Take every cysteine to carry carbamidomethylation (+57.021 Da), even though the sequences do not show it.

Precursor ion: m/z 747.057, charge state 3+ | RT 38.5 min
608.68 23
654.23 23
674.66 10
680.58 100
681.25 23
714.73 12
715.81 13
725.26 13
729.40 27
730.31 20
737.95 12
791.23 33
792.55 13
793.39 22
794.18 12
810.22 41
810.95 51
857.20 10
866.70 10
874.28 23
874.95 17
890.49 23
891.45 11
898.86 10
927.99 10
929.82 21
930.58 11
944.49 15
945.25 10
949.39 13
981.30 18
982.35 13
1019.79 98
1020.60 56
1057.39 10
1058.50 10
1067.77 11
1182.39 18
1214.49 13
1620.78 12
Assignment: SIYQKPLNIYEVHFSSWK
Match probability: 99%
PTMs: none; Calculated monoisotopic mass: 2238.1473 Da; Matched intensity: 50%; Cleavages seen: 8 of 17; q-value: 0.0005; Protein match: 1,4-alpha-glucan branching enzyme GlgB (glgB, A0A2T5IN37); Location: 144-161; Protein's organism: Trichococcus patagoniensis; Order not fixed by the main ion series: S1-I2, Y3-Q4, P6-N8, Y10-E11, F14-K18
Marked peaks: [(680.58, "y16+++"), (1019.79, "y16++"), (810.22, "y13++"), (791.23, "y6"), (874.28, "y14++"), (890.49, "y7"), (654.23, "y5"), (793.39, "b13++"), (1182.39, "y9"), (944.49, "b8"), (725.26, "b12++"), (715.81, "b12-H2O++"), (891.45, "y7 13C"), (1057.39, "b9")]

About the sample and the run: Sample species: Trichococcus patagoniensis. Sample conditions: strain: DSM 18806T; material: cells; treatment: growth at 30 °C; extract: French press lysate, in-gel tryptic digest; fraction: gel slice a. Digestion protease: trypsin. Spectra were acquired by CID fragmentation; the instrument was LTQ Orbitrap. Expect fragment mass errors of up to 0.5 m/z.